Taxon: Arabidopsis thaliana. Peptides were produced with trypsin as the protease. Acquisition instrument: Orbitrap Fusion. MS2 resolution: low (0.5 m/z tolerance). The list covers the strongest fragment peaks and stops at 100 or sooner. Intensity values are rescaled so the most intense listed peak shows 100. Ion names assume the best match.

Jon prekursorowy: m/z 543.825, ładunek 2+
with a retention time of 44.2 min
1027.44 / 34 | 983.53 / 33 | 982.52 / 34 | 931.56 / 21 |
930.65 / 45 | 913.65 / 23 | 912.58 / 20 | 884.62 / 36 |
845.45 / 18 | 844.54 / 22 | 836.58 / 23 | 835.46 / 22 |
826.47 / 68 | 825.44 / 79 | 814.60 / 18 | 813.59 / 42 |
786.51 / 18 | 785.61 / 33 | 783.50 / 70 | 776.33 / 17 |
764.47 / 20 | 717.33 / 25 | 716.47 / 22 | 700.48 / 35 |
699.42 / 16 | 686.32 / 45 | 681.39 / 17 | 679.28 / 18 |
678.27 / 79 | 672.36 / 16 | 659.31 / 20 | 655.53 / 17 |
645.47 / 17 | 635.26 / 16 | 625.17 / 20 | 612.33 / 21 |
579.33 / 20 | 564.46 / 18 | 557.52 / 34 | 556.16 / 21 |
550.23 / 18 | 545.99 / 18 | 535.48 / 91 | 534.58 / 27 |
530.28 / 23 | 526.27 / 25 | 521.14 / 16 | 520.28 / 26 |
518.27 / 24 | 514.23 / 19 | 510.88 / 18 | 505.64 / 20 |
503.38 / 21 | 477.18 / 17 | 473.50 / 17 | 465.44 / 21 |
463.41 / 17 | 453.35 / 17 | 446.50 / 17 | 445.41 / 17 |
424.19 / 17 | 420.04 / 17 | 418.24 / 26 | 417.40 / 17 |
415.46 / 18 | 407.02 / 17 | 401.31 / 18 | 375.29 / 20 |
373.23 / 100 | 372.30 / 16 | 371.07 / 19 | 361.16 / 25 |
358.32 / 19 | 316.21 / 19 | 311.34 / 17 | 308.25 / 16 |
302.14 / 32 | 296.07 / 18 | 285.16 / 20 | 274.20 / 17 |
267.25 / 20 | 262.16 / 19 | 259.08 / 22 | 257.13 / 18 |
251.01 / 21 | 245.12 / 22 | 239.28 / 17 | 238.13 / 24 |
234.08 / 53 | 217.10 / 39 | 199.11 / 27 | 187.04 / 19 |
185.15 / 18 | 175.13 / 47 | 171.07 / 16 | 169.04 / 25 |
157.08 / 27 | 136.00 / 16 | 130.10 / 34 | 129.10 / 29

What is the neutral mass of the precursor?
First m/z − 1.00728, then × 2: 1085.635 Da.

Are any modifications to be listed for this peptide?
Nope.

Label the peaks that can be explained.
y1 (175.13); y2 (274.20); a3 (373.23); b3 (401.31); b4 (530.28); y5 (557.52); y6 (686.32); b6 (700.48); y7 (783.50); b7 (813.59); b7 iso1 (814.60); b8 (912.58); y8-NH3 (913.65); y8 (930.65); y8 iso1 (931.56)

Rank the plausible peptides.
RFPELGLVR, 0.99

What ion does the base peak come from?
m/z 373.23 corresponds to a3, i.e. the first 3 residues (RFP), charge 1+, minus CO.

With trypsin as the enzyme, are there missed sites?
1 found, after R1.

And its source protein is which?
Berberine bridge enzyme-like 8 (At1g30700, Q9SA85), residues 323 to 331; number of other genes with the same peptide: 1.